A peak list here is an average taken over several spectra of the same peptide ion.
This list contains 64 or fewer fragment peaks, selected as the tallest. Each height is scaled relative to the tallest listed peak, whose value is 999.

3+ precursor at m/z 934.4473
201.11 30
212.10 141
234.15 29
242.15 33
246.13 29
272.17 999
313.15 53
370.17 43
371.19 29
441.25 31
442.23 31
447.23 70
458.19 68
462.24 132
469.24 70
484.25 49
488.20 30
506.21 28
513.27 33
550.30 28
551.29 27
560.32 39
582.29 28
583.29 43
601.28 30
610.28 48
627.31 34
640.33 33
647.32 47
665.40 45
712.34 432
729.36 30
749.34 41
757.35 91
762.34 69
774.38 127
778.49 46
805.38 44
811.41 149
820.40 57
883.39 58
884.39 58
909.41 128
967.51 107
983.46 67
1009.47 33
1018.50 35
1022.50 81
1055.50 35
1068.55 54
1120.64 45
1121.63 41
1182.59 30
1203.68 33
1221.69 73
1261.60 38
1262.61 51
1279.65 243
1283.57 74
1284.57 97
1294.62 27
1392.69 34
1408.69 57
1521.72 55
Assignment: AGIEAAN[Deamidated]FPFC[Carbamidomethyl]TIEPNTGVVPMPDPR
Assignment confidence: 90%
Also possible: AGIEAANFPFC[Carbamidomethyl]TIEPN[Deamidated]TGVVPMPDPR (5%)
Elemental formula: C124H189N31O39S2 | Cleavages seen: 13 of 25 | Source protein: Ribosome-binding ATPase YchF (ychF, P0ABU2) | Residues: 25-50 | Taxon: Escherichia coli | Order not fixed by the main ion series: A1-I3, N7-I13, G18-V19, P21-M22, P23-D24, P25-R26
Interpreted peaks (top candidate):
y(2)+ 272.17
y(6)+ 712.34
y(12)+ 1279.65
y(7)+ 811.41
int. PN 212.10
y(9)+ 967.51
b(8)-H2O+ 757.35
y(8)-NH3++ 447.23
int. PNTGV 469.24
y(13)+ 1408.69
y(10)+ 1068.55
int. PNT 313.15
y(4)+ 484.25
b(7)-H2O+ 610.28
y(11)-NH3++ 583.29
y(3)-NH3+ 370.17
b(3)+ 242.15
b(6)+ 513.27
y(12)++ 640.33
b(5)+ 442.23
y(11)+ 1182.59
b(4)+ 371.19
int. PFC[Carbamidomethyl]T 506.21

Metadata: Sample source (organism): Escherichia coli. The spectra were recorded with HCD fragmentation.